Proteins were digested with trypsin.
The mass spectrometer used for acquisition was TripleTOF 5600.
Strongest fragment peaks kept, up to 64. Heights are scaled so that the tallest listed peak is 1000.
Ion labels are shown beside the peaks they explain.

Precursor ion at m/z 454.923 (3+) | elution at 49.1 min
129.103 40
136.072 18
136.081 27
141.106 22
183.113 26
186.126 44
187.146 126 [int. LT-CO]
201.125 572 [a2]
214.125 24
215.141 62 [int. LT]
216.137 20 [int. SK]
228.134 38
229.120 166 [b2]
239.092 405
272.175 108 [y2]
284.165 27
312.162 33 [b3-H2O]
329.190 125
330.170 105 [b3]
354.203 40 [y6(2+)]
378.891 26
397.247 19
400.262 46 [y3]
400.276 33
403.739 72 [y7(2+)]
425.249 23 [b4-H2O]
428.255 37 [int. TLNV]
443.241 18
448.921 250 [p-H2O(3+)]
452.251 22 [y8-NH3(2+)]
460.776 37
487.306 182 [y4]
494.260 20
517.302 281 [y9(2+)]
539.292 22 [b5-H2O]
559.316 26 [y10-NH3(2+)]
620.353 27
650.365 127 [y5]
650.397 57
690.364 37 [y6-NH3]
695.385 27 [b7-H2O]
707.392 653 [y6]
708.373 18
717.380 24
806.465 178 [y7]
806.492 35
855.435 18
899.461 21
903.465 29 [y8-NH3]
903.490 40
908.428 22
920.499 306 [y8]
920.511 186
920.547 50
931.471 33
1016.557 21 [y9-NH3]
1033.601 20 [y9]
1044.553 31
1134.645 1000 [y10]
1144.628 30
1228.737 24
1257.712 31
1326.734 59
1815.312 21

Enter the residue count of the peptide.
12 amino acid residues.

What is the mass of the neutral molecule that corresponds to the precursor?
1361.747 Da; that is (m/z − 1.00728) times 3.

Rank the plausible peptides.
1. DLTLNVGYSKPR (confident, 99%)

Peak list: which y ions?
y2, y3, y4, y5, y6, y7, y8, y9 and y10.